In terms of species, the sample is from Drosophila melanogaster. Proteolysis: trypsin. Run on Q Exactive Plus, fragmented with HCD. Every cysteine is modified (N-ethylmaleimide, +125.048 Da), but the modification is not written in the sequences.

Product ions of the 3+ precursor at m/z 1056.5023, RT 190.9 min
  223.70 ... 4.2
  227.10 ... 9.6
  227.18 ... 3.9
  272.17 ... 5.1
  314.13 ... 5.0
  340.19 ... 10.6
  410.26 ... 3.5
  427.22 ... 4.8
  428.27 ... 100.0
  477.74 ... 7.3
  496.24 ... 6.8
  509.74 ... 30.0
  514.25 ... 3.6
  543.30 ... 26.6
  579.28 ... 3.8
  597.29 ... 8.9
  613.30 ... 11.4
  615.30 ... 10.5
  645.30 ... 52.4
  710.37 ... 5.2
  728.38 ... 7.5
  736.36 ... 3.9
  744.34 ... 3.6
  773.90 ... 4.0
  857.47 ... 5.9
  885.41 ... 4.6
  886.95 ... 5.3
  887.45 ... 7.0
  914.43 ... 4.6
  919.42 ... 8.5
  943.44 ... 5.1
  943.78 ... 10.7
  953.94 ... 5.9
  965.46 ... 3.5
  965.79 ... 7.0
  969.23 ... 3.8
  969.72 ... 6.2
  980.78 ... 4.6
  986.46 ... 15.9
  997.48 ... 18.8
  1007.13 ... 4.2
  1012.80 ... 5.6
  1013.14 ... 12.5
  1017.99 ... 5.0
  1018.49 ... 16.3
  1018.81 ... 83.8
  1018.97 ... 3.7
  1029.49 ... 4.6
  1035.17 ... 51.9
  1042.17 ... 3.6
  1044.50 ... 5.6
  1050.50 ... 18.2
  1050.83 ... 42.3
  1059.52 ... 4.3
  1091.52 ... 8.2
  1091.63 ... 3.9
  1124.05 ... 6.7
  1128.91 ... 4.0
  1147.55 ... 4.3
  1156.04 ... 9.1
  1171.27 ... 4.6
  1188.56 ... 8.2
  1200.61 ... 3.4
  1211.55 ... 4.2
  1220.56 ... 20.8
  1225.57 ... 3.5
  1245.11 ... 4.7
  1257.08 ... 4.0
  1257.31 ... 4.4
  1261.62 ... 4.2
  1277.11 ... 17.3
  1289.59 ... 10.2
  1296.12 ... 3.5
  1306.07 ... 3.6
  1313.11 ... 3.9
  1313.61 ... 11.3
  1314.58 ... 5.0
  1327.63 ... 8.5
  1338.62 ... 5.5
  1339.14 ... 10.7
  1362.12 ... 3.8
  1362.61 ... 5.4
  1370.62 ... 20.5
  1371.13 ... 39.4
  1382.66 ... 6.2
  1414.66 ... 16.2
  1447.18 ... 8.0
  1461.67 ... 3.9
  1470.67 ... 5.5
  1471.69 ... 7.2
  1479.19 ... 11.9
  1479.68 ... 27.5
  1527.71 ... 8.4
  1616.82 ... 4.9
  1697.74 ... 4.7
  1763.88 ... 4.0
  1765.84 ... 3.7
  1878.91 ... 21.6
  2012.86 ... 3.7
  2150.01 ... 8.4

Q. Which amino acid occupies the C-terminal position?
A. Arginine, written R.

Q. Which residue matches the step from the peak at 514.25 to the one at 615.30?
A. The separation is 101.05, consistent with threonine (T) at residue mass 101.05.

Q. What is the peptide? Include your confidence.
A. LPESSTIEEFKQNLFDGVDM(ox)VNDDPRR
Confidence in the match: 0.99

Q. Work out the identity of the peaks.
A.
428.27  y3
543.30  y4
1018.49  y8
509.74  y8^2+
1289.59  y11
645.30  y11^2+
953.94  y16^2+
1091.52  y18^2+
1156.04  y19^2+
1220.56  y20^2+
1277.11  y21^2+
1327.63  y22^2+
1371.13  y23^2+
1414.66  y24^2+
943.44  y24^3+
1479.19  y25^2+
1527.71  y26^2+
1018.81  y26^3+
340.19  b3
427.22  b4
514.25  b5
615.30  b6
728.38  b7
986.46  b9
1261.62  b11
1616.82  b14
1763.88  b15
1878.91  b16
1017.99  b18^2+
2150.01  b19
1313.11  b23^2+
1370.62  b24^2+
410.26  y3-H2O
477.74  y8-CH4SO^2+
613.30  y11-CH4SO^2+
1059.52  y18-CH4SO^2+
1124.05  y19-CH4SO^2+
1147.55  y19-NH3^2+
1188.56  y20-CH4SO^2+
1211.55  y20-H2O^2+
1245.11  y21-CH4SO^2+
1382.66  y24-CH4SO^2+
1447.18  y25-CH4SO^2+
1470.67  y25-NH3^2+
496.24  b5-H2O
597.29  b6-H2O
710.37  b7-H2O
1035.17  prec-CH4SO^3+
1050.50  prec-H2O^3+
1050.83  prec-NH3^3+
227.10  internal PE
314.13  internal PES
943.78  y24^3+ M+1
1313.61  b23^2+ M+1
1479.68  y25^2+ M+1